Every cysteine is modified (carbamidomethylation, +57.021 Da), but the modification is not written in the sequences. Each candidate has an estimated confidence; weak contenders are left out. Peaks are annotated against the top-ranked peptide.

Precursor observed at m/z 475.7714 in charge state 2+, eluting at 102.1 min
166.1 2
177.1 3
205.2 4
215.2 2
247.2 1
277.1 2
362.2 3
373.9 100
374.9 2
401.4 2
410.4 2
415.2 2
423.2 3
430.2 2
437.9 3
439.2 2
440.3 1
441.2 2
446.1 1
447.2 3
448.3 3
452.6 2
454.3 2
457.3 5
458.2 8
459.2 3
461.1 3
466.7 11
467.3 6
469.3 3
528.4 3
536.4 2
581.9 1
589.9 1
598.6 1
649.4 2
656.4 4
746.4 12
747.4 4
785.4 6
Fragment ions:
m/z 166.1: y1
m/z 423.2: y3
m/z 746.4: y6
m/z 373.9: y6^2
m/z 447.2: y7^2
m/z 205.2: b2
m/z 415.2: b4
m/z 528.4: b5
m/z 656.4: b6
m/z 785.4: b7
m/z 277.1: y2-18
m/z 177.1: a2
m/z 466.7: precursor-18^2
m/z 747.4: y6 13C
Sequence: GFPLLKEF
Reliability: 0.99
Molecular formula: C48H71N9O11
Calculated monoisotopic mass: 949.5273 Da
Precursor error: +1.0 ppm
Bond coverage: 6 of 7
Order taken from the database: P3-L4

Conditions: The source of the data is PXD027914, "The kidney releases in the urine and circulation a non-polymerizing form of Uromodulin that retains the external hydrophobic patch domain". In terms of species, the sample is from Homo sapiens. Sample details: method: Orbitrap Fusion Lumos, chymotrypsin digest, CID. The digestion used chymotrypsin. Note that fragmentation was by CID. MS2 resolution: low (0.5 m/z tolerance).